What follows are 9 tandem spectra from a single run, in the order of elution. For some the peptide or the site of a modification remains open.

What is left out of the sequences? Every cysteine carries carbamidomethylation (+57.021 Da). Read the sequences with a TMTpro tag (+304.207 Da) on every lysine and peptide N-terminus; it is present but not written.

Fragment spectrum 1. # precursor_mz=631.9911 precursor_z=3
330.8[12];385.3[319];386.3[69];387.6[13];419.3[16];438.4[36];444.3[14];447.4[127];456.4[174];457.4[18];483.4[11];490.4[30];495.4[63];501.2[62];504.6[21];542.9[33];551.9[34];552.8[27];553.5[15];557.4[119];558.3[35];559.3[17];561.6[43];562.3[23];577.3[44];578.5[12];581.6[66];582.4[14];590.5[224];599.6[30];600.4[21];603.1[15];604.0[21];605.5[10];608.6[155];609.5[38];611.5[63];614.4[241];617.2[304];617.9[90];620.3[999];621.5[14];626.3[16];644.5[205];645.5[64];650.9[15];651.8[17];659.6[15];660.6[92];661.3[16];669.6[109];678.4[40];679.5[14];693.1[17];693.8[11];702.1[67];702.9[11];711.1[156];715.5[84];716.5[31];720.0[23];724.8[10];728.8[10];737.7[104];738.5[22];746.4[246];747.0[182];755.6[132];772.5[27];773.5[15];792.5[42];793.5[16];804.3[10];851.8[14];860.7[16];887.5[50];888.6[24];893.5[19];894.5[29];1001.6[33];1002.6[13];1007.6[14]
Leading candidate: NASTNTNN[Deamidated]GASTAPLR
Certainty: 0.95
Chemical formula: C70[13C]7H129N23[15N]2O30
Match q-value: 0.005
Organism: Streptomyces venezuelae
Order not shown by the fragments: N1-A2, P14-R16
Interpreted peaks: 385.3 is y3; 386.3 is y3 isotope; 438.4 is y4-H2O; 447.4 is b6++; 456.4 is y4; 457.4 is y4 isotope; 490.4 is b2; 501.2 is y10++; 551.9 is y11++; 557.4 is y5; 558.3 is y5 isotope; 577.3 is b3; 578.5 is b3 isotope; 590.5 is b9++; 617.2 is b10-H2O++; 644.5 is y6; 645.5 is y6 isotope; 660.6 is b11-H2O++; 669.6 is b11++; 678.4 is b4; 679.5 is b4 isotope; 711.1 is b12-H2O++; 715.5 is y7; 716.5 is y7 isotope; 720.0 is b12++; 746.4 is b13-H2O++; 755.6 is b13++; 772.5 is y8; 773.5 is y8 isotope; 792.5 is b5; 793.5 is b5 isotope; 887.5 is y9; 888.6 is y9 isotope; 1001.6 is y10; 1002.6 is y10 isotope

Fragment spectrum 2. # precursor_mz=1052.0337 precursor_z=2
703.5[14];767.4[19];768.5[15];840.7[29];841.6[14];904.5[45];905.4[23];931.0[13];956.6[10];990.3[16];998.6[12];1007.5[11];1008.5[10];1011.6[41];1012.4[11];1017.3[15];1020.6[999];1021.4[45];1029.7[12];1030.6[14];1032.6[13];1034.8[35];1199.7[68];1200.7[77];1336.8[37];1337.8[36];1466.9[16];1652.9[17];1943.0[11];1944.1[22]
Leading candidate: M[Oxidation]WEHPATQENVATLR
Certainty: 0.60
Interpreted peaks: 904.5 is b4; 905.4 is b4 isotope; 1199.7 is y11; 1336.8 is y12; 1337.8 is y12 isotope

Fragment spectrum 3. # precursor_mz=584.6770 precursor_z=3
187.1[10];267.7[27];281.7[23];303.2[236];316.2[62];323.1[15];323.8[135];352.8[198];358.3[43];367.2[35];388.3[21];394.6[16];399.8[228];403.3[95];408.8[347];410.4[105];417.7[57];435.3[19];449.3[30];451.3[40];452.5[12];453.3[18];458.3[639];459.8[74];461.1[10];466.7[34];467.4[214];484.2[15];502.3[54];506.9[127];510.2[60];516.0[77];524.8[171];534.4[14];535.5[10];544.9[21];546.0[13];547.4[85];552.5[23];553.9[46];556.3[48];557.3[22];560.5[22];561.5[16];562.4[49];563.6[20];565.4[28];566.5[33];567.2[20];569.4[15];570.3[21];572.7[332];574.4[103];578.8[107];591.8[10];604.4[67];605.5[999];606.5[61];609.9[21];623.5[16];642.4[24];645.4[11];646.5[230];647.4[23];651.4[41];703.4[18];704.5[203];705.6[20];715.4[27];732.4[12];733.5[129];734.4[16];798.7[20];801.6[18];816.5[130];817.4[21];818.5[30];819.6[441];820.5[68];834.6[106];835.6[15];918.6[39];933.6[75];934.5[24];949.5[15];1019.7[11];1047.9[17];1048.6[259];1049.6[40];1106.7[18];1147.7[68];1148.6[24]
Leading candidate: NQVSTVDVAT[Dehydrated]K
Certainty: 0.90
Chemical formula: C64[13C]14H132N16[15N]4O24
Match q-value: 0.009
Organism: Streptomyces venezuelae
Order not shown by the fragments: N1-Q2, T10-K11
Interpreted peaks: 303.2 is y3++; 323.8 is b3++; 352.8 is y4++; 408.8 is b5-H2O++; 410.4 is y5++; 458.3 is b6-H2O++; 459.8 is y6++; 467.4 is b6++; 524.8 is b7++; 547.4 is b2; 553.9 is y8++; 565.4 is b8-H2O++; 574.4 is b8++; 578.8 is precursor-H2O+++; 605.5 is y3; 606.5 is y3 isotope; 609.9 is b9++; 646.5 is b3; 647.4 is b3 isotope; 704.5 is y4; 705.6 is y4 isotope; 733.5 is b4; 734.4 is b4 isotope; 816.5 is b5-H2O; 817.4 is b5-H2O isotope; 819.6 is y5; 820.5 is y5 isotope; 834.6 is b5; 835.6 is b5 isotope; 918.6 is y6; 933.6 is b6; 934.5 is b6 isotope; 1019.7 is y7; 1048.6 is b7; 1049.6 is b7 isotope; 1106.7 is y8; 1147.7 is b8; 1148.6 is b8 isotope

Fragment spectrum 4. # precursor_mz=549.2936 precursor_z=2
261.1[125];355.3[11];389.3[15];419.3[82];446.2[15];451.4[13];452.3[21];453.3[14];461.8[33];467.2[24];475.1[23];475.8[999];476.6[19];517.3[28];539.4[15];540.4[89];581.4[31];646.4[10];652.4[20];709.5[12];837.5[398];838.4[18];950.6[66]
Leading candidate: FEAGQIE
Certainty: 0.99
Chemical formula: C43[13C]7H77N9[15N]2O16
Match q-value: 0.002
Organism: Streptomyces venezuelae
Peptide ends: one end was not made by the enzyme
Order not shown by the fragments: none
Interpreted peaks: 261.1 is y2; 389.3 is y3; 452.3 is b1; 517.3 is y5; 540.4 is precursor-H2O++; 581.4 is b2; 652.4 is b3; 709.5 is b4; 837.5 is b5; 838.4 is b5 isotope; 950.6 is b6

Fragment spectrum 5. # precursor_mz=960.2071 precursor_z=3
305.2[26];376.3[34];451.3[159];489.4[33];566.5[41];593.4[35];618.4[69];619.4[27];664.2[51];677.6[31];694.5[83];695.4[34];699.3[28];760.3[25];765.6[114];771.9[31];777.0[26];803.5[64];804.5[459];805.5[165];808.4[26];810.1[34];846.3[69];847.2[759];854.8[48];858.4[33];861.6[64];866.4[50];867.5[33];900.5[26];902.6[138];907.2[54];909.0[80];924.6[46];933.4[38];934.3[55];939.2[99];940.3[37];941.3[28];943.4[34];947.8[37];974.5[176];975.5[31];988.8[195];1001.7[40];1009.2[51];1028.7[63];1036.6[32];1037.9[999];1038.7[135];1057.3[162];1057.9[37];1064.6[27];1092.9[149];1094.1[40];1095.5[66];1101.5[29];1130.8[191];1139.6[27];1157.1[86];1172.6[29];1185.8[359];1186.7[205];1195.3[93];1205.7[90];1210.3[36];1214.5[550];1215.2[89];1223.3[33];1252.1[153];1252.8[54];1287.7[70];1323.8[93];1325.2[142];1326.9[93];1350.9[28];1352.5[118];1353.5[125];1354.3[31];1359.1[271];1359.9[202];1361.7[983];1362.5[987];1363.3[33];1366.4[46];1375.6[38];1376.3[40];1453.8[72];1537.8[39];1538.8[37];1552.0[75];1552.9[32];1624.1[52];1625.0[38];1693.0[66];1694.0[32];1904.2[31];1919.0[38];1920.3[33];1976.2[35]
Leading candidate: ALEADGIPVRPGPDALVHAQDK picked at isotope +1
Certainty: 0.99
Chemical formula: C115[13C]14H211N31[15N]4O38
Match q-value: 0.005
Organism: Streptomyces venezuelae
Order not shown by the fragments: P8-V9, P11-D14, A15-L16
Interpreted peaks: 376.3 is b1; 451.3 is y1; 489.4 is b2; 566.5 is y2; 618.4 is b3; 619.4 is b3 isotope; 694.5 is y3; 695.4 is y3 isotope; 765.6 is y4; 804.5 is b5; 805.5 is b5 isotope; 847.2 is b14++; 854.8 is y13++; 861.6 is b6; 902.6 is y5; 939.2 is b16++; 974.5 is b7; 975.5 is b7 isotope; 988.8 is b17++; 1001.7 is y6; 1009.2 is y16++; 1037.9 is y17++; 1057.3 is b18++; 1092.9 is b19++; 1095.5 is y18++; 1130.8 is y19++; 1157.1 is b20++; 1185.8 is y8; 1186.7 is y8 isotope; 1195.3 is y20++; 1214.5 is b21++; 1252.1 is y21++; 1326.9 is b10; 1552.0 is y12; 1552.9 is y12 isotope; 1693.0 is b14; 1694.0 is b14 isotope; 1904.2 is y15; 1976.2 is b17

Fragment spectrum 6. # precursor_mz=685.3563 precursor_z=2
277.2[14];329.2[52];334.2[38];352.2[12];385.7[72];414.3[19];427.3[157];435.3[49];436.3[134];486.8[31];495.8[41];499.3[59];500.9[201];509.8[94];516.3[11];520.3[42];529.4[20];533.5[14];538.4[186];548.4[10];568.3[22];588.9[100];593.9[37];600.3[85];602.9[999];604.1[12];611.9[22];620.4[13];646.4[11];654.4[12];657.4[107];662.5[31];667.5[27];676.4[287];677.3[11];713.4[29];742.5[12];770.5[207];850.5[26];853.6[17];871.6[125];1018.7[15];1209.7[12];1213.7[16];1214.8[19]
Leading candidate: SQHLTFGEF
Certainty: 0.99
Chemical formula: C57[13C]7H93N13[15N]2O18
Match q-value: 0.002
Organism: Streptomyces venezuelae
Peptide ends: one end was not made by the enzyme
Order not shown by the fragments: S1-Q2
Interpreted peaks: 334.2 is y3-H2O; 352.2 is y3; 385.7 is b4++; 427.3 is b5-H2O++; 436.3 is b5++; 499.3 is y4; 500.9 is b6-H2O++; 509.8 is b6++; 520.3 is b2; 538.4 is b7++; 600.3 is y5; 602.9 is b8++; 657.4 is b3; 676.4 is precursor-H2O++; 713.4 is y6; 770.5 is b4; 850.5 is y7; 871.6 is b5

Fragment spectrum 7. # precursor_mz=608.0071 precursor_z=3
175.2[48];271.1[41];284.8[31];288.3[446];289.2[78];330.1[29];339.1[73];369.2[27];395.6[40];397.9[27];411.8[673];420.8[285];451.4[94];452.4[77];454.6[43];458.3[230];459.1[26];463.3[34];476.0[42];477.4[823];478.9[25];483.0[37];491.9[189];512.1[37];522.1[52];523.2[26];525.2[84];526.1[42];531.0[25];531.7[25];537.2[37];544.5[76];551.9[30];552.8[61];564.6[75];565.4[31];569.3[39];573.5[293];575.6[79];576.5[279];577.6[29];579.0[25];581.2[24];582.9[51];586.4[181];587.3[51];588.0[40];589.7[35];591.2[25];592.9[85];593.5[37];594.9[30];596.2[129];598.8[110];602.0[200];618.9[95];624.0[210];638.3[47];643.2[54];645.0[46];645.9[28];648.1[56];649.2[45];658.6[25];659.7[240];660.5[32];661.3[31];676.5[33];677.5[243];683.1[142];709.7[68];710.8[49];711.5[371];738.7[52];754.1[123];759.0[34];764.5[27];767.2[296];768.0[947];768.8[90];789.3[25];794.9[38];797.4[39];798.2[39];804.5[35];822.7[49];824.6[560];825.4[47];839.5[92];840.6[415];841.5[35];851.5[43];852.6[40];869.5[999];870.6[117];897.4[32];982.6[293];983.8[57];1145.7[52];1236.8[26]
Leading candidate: SAITYLDGE[Dehydrated]QGILR
Certainty: 0.55
Could also be: SAITYLD[Dehydrated]GEQGILR (prob. 0.35)
These differ only in where the modification sits.
Interpreted peaks (best match): 175.2 is y1; 288.3 is y2; 420.8 is b5++; 458.3 is y4; 463.3 is b2; 477.4 is b6++; 491.9 is y9++; 569.3 is y5-NH3; 573.5 is y10++; 576.5 is b3; 577.6 is b3 isotope; 586.4 is y5; 587.3 is y5 isotope; 602.0 is precursor-H2O+++; 618.9 is b9++; 624.0 is y11++; 677.5 is b4; 683.1 is b10++; 711.5 is b11++; 768.0 is b12++; 824.6 is b13++; 840.6 is b5; 841.5 is b5 isotope; 869.5 is y8; 870.6 is y8 isotope; 982.6 is y9; 1145.7 is y10; 1236.8 is b9

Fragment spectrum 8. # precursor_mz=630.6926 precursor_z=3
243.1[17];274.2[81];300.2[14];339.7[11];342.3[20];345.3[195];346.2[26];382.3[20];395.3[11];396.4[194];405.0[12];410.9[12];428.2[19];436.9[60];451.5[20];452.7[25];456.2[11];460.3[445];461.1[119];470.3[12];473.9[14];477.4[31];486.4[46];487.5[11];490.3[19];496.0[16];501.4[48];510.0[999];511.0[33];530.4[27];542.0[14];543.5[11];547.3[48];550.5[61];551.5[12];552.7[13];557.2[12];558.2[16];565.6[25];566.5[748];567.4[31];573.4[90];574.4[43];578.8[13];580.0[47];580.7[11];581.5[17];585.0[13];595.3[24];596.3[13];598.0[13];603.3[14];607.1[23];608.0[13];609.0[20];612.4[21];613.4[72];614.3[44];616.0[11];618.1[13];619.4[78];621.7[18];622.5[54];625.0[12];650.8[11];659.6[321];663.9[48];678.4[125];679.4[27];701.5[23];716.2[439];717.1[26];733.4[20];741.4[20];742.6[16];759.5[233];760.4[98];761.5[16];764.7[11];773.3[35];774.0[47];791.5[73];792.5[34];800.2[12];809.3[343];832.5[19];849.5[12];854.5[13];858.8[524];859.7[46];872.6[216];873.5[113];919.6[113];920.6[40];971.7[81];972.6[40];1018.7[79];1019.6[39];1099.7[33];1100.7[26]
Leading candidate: TASNIQVLEGLDAVR
Certainty: 0.99
Chemical formula: C75[13C]7H141N21[15N]2O27
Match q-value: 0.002
Organism: Streptomyces venezuelae
Peptide ends: one end was not made by the enzyme
Order not shown by the fragments: T1-S3, E9-G10
Interpreted peaks: 274.2 is y2; 345.3 is y3; 396.4 is b5++; 436.9 is y8++; 460.3 is y4; 486.4 is y9++; 510.0 is b7++; 550.5 is y10++; 566.5 is b8++; 573.4 is y5; 574.4 is y5 isotope; 607.1 is y11++; 612.4 is y6-H2O; 613.4 is y6-NH3; 659.6 is b10++; 663.9 is y12++; 678.4 is b4; 679.4 is b4 isotope; 716.2 is b11++; 759.5 is y7; 760.4 is y7 isotope; 791.5 is b5; 792.5 is b5 isotope; 809.3 is b13++; 858.8 is b14++; 872.6 is y8; 873.5 is y8 isotope; 919.6 is b6; 920.6 is b6 isotope; 971.7 is y9; 972.6 is y9 isotope; 1018.7 is b7; 1019.6 is b7 isotope; 1099.7 is y10; 1100.7 is y10 isotope

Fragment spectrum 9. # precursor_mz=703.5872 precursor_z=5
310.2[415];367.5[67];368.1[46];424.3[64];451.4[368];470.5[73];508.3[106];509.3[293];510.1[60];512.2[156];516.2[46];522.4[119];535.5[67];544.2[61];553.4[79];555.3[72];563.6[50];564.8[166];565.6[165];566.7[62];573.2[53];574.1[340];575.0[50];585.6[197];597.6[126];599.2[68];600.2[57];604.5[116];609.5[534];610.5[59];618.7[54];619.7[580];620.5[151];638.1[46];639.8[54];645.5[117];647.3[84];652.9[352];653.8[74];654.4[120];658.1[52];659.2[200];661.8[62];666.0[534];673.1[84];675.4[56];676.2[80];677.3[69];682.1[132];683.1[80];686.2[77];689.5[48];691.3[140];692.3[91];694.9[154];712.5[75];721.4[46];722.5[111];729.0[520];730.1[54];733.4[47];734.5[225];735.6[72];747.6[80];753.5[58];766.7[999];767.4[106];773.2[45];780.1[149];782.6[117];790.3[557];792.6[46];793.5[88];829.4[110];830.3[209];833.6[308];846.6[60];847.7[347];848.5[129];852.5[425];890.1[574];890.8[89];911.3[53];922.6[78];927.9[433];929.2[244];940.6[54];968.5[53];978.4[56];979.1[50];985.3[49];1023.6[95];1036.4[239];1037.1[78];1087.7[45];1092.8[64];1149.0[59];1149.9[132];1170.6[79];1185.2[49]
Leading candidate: N[Deamidated]LPVGHGLNAATNEYVDLIAEGIIDPAK
Certainty: 0.60
Could also be: NLPVGHGLN[Deamidated]AATNEYVDLIAEGIIDPAK (prob. 0.30)
These differ only in where the modification sits.
Organism: Streptomyces venezuelae
Interpreted peaks (best match): 310.2 is y3++; 451.4 is y1; 522.4 is y2; 574.1 is y8++; 604.5 is b9++; 609.5 is y9++; 619.7 is y3; 620.5 is y3 isotope; 666.0 is y10++; 712.5 is b4-NH3; 722.5 is y11++; 734.5 is y4; 735.6 is y4 isotope; 780.1 is y12++; 847.7 is y5 or b14++; 911.3 is y14++; 929.2 is b15++; 1036.4 is b17++; 1092.8 is b18++

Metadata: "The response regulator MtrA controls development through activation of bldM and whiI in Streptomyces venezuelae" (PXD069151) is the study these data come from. The analysed material came from Streptomyces venezuelae. Sample conditions: strain: NRRL B-65442; material: mycelium from agar colonies; time: 5 days; mixed channels: wild type and mtrA deletion, each on MYM agar and R2YE agar; genome: NZ_CP018074.1. Digested with trypsin. Instrument used: Orbitrap Eclipse. Fragmentation used: CID. Fragments were measured at unit resolution, so match them within 0.5 m/z.